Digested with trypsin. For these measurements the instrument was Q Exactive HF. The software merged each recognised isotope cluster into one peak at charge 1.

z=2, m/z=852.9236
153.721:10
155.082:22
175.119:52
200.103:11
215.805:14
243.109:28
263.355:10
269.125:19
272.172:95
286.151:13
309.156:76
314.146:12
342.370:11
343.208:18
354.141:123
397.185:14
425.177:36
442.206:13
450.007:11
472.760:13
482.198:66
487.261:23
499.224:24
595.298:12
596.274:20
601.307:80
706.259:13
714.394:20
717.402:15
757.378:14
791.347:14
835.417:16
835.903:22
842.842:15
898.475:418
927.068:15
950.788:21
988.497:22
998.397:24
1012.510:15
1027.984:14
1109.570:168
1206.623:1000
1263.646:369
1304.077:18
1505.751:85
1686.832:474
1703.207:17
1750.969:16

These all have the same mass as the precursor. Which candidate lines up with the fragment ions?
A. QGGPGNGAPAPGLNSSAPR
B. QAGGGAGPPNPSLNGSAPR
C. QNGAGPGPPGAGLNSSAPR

Option B, QAGGGAGPPNPSLNGSAPR.

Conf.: 99%
Explained peaks:
155.082  internal-GP
175.119  y1
200.103  b2
243.109  internal-AGGG
272.172  y2
286.151  a4
309.156  internal-PPN
314.146  b4
343.208  y3
354.141  b5-NH3
425.177  b6-NH3
442.206  b6
482.198  b7-NH3
487.261  y5
499.224  b7
595.298  y12-NH3²⁺
596.274  b8
601.307  y6
714.394  y7
898.475  y9
1012.510  y10
1109.570  y11
1206.623  y12
1263.646  y13
1505.751  y17